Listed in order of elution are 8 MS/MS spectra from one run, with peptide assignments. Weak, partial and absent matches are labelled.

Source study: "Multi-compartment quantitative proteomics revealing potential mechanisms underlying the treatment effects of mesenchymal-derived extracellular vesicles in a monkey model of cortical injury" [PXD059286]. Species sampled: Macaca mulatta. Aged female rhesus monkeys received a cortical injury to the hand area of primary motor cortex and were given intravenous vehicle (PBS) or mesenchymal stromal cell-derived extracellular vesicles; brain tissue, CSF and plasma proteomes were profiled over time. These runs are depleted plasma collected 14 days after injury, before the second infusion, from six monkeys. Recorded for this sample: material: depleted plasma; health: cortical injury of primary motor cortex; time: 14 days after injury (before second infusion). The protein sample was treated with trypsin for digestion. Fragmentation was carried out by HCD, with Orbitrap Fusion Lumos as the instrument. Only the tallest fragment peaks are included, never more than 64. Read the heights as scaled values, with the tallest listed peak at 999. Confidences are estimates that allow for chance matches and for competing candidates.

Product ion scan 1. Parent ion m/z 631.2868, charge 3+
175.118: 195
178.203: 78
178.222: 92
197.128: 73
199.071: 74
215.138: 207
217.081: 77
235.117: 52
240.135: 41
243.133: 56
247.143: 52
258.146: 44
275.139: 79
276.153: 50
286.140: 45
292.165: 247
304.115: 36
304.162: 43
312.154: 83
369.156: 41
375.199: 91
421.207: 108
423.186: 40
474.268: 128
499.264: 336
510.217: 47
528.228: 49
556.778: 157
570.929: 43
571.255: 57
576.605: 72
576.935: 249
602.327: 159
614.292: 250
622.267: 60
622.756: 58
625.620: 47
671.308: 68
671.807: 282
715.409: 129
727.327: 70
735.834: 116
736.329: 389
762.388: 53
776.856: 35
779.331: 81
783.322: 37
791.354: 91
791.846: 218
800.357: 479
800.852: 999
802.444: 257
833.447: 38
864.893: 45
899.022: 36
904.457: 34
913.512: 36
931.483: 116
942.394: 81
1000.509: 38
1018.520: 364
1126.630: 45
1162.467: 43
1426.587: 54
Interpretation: YKEEN[+0.9840]DDFASFRVDR [98%]
Chemical formula: C82H118N22O30
Monoisotopic mass: 1890.8384 Da
Bond coverage: 8 of 14
Neutral mass: 1890.839 Da
Stretches of unproven order: F8-D14
Peak labels: y1 at 175.118, KE-H2O internal at 240.135, KE internal at 258.146, b2-NH3 at 275.139, b2 at 292.165, b3 at 421.207, y8 2+ at 499.264, y9 2+ at 556.778, y14 3+ at 576.935, y10 2+ at 614.292, precursor-NH3 3+ at 625.620, y11 2+ at 671.807, y12-H2O 2+ at 727.327, y12 2+ at 736.329, y6-NH3 at 762.388, y13-H2O 2+ at 791.846, y13 2+ at 800.852, y14 2+ at 864.893

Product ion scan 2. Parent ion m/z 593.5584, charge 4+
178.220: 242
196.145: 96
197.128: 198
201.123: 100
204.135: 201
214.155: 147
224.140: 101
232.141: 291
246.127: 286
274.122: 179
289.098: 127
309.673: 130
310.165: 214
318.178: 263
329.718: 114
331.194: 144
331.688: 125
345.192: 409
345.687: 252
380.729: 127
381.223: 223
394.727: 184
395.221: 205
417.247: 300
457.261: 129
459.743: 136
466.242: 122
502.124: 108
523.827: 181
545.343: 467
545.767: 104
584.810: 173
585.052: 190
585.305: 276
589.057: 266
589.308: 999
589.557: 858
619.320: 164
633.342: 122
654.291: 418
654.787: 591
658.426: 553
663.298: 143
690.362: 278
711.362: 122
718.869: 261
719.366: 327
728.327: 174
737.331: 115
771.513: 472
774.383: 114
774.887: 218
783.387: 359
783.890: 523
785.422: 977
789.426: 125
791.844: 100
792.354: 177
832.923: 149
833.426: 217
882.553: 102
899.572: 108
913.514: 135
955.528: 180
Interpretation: QLKEHAVEGDCDFQLLKVNGK [99%]
Chemical formula: C103H167N29O33S
Monoisotopic mass: 2370.2002 Da
Bond coverage: 12 of 20
Neutral mass: 2370.204 Da
Stretches of unproven order: Q1-A6, D10-D12, G20-K21
Peak labels: y2 at 204.135, a2 at 214.155, b2-H2O at 224.140, b5-H2O 2+ at 309.673, b5-NH3 2+ at 310.165, y3 at 318.178, y6 2+ at 329.718, b6-H2O 2+ at 345.192, b6-NH3 2+ at 345.687, b7-H2O 2+ at 394.727, b7-NH3 2+ at 395.221, y4 at 417.247, b8-NH3 2+ at 459.743, KEHA internal at 466.242, y9 2+ at 523.827, y5 at 545.343, b10-NH3 2+ at 545.767, precursor-H2O 4+ at 589.057, precursor-NH3 4+ at 589.308, precursor-NH3 4+ M+1 at 589.557, b5-NH3 at 619.320, b12-H2O 2+ at 654.291, b12-NH3 2+ at 654.787, y6 at 658.426, b12 2+ at 663.298, y12 2+ at 690.362, y13 2+ at 718.869, y13 2+ M+1 at 719.366, b13-NH3 2+ at 728.327, y7 at 771.513, y14-H2O 2+ at 774.383, y14 2+ at 783.387, y14 2+ M+1 at 783.890, b7-NH3 at 789.426, b14-NH3 2+ at 792.354, y15 2+ at 832.923, y15 2+ M+1 at 833.426, y8-NH3 at 882.553, y8 at 899.572

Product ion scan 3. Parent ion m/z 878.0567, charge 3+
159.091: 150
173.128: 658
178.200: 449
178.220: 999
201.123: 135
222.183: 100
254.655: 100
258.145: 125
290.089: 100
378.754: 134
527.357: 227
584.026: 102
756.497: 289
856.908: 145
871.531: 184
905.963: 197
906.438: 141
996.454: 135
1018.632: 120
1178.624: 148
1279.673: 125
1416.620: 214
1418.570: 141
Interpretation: SLGEC[+57.0215]C[+57.0215]DVEDSTTC[+57.0215]FN[+0.9840]TKGPLLK [90%]
Chemical formula: C108H174N28O42S3
Monoisotopic mass: 2631.1503 Da
Bond coverage: 7 of 22
Protein's organism: Macaca mulatta
Neutral mass: 2631.148 Da
Stretches of unproven order: S1-L2, E4-T12, C14-F15, T17-K18, G19-K23
Peak labels: a2 at 173.128, b2 at 201.123, b3 at 258.145, y7 2+ at 378.754, y5 at 527.357, y7 at 756.497, y8 at 871.531, y10 at 1178.624, y11 at 1279.673

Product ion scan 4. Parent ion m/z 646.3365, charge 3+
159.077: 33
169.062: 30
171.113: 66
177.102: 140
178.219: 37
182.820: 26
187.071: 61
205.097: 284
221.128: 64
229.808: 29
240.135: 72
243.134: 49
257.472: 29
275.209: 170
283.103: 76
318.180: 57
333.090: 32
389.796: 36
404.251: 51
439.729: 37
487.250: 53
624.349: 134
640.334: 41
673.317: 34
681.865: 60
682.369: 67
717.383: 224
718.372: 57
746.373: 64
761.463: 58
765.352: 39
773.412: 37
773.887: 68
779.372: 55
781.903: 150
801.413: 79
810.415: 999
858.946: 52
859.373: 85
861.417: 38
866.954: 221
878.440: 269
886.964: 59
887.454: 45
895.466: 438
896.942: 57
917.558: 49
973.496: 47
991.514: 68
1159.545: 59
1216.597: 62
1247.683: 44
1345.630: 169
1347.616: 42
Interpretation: FGLGEADC[+57.0215]GLRPLFEKK [99%]
Chemical formula: C87H137N23O25S
Monoisotopic mass: 1935.9877 Da
Bond coverage: 11 of 16
Neutral mass: 1935.988 Da
Stretches of unproven order: C8-L10, P12-F14
Peak labels: GE-CO internal at 159.077, GE-H2O internal at 169.062, GL internal at 171.113, a2 at 177.102, GE internal at 187.071, b2 at 205.097, y2 at 275.209, b3 at 318.180, y3 at 404.251, y10 2+ at 624.349, precursor-H2O 3+ at 640.334, y11 2+ at 681.865, y11 2+ M+1 at 682.369, y12 2+ at 717.383, y6 at 761.463, y13 2+ at 781.903, y14-H2O 2+ at 801.413, y14 2+ at 810.415, y15 2+ at 866.954, y16-NH3 2+ at 886.964, y16 2+ at 895.466, y7 at 917.558, y10 at 1247.683

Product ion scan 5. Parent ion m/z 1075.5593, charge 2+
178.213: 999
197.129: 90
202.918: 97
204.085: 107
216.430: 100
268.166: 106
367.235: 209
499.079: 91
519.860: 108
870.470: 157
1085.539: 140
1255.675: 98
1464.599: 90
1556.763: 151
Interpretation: VPVAVQGEDAVQSLT[-18.0106]QGDGVAK [15%]; alternatively VPVAVQGEDAVQSLTQGD[-18.0106]GVAK [15%]
Positional isomers that this scan does not fully resolve.
Neutral mass: 2149.104 Da
Peak labels for the first candidate: b2 at 197.129, PVA internal at 268.166, b4 at 367.235, y9 at 870.470, y13 at 1255.675, y16 at 1556.763

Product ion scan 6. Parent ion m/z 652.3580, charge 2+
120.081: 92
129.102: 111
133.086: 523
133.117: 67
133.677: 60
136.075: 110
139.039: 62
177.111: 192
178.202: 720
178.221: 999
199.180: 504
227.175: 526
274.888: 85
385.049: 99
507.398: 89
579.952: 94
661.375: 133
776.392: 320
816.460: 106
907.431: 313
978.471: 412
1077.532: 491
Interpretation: LIVAMN[+0.9840]SWLQK [98%]
Chemical formula: C60H98N14O16S
Monoisotopic mass: 1302.7006 Da
Bond coverage: 4 of 10
Neutral mass: 1302.701 Da
Stretches of unproven order: N6-K11
Peak labels: y1-H2O at 129.102, a2 at 199.180, b2 at 227.175, y6 at 776.392, y7 at 907.431, y8 at 978.471, y9 at 1077.532

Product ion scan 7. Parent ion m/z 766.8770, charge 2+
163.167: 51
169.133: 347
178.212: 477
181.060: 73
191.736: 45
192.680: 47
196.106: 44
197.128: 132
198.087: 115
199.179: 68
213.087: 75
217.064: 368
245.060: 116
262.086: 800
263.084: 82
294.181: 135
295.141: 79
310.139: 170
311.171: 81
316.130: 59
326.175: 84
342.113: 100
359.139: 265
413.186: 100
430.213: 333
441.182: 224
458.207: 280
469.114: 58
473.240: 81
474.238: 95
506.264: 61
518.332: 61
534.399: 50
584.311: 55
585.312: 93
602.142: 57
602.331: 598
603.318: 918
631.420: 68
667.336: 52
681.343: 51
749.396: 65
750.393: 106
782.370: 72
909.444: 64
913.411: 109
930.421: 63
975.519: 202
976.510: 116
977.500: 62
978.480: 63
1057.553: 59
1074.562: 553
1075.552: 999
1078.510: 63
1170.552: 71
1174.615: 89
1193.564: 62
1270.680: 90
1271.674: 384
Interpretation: M[+15.9949]NPVPDLFPPN[+0.9840]FK [90%]
Chemical formula: C72H105N15O20S
Monoisotopic mass: 1531.7381 Da
Bond coverage: 8 of 12
Neutral mass: 1531.739 Da
Stretches of unproven order: M1-N2, D6-L7, P10-N11, F12-K13
Peak labels: PV-CO internal at 169.133, PV internal at 197.128, b2-CH4SO at 198.087, PD internal at 213.087, b2-NH3 at 245.060, b2 at 262.086, y2 at 294.181, b3-CH4SO at 295.141, PPN[+0.9840] internal at 310.139, NPV internal at 311.171, PDL internal at 326.175, b3-NH3 at 342.113, b3 at 359.139, a4 at 430.213, b4-NH3 at 441.182, b4 at 458.207, PDLF internal at 473.240, y4 at 506.264, y5 at 603.318, y6 at 750.393, b8-NH3 at 913.411, y8 at 978.480, y9-H2O at 1057.553, y9 at 1075.552, y10 at 1174.615, y11 at 1271.674

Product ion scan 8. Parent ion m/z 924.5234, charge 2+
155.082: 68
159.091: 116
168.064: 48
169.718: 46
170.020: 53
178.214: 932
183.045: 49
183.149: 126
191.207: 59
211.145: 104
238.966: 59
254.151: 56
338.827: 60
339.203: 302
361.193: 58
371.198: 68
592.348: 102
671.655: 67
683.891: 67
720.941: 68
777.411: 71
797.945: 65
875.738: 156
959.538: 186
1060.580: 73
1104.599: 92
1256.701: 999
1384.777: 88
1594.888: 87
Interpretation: PGVPLQPVTPLQLFEGR [90%]
Chemical formula: C86H138N22O23
Monoisotopic mass: 1847.0305 Da
Bond coverage: 6 of 16
Neutral mass: 1847.032 Da
Stretches of unproven order: P1-G2, P4-L5, P7-V8, P10-R17
Peak labels: b2 at 155.082, b3 at 254.151, PLQ internal at 339.203, b6 at 592.348, y14 2+ at 797.945, y8 at 959.538, y9 at 1060.580, y11 at 1256.701, y12 at 1384.777, y14 at 1594.888